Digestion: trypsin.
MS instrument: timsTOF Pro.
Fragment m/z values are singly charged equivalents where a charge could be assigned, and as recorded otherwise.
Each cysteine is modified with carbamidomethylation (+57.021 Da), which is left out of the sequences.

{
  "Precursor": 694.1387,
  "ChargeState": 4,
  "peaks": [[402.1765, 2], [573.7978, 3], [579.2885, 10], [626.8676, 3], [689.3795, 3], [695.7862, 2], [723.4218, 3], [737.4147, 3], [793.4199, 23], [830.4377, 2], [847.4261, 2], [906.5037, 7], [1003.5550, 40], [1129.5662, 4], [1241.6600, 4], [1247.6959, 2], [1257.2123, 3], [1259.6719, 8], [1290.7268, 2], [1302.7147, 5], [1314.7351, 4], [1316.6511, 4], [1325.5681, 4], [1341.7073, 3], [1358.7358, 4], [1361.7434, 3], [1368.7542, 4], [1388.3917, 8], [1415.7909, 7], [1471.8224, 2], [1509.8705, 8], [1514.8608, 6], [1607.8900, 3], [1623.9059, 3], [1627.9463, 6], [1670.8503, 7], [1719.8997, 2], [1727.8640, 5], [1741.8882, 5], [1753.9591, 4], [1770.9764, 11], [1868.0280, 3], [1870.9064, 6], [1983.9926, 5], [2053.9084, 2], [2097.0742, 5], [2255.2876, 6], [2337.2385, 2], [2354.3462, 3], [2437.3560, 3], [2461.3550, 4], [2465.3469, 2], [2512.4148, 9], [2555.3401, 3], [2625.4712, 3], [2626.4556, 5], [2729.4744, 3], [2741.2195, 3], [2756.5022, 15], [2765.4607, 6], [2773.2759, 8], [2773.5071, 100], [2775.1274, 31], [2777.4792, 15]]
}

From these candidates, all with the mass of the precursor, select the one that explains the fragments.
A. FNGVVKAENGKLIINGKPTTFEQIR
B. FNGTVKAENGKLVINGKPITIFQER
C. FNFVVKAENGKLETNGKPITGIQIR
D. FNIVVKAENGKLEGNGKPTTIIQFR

B

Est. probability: 99%
Marked peaks:
  579.2885 y4
  793.4199 y6
  906.5037 y7
  1003.5550 y8
  1302.7147 y11
  1415.7909 y12
  1514.8608 y13
  1627.9463 y14
  2255.2876 y20
  2354.3462 y21
  2512.4148 y23
  2626.4556 y24
  847.4261 b8
  573.7978 b11(2+)
  1259.6719 b12
  1358.7358 b13
  1471.8224 b14
  1770.9764 b17
  1868.0280 b18
  2437.3560 y22-H2O
  1247.6959 y23-H2O(2+)
  402.1765 b4-H2O
  1129.5662 b11-NH3
  1241.6600 b12-H2O
  1341.7073 b13-NH3
  1753.9591 b17-NH3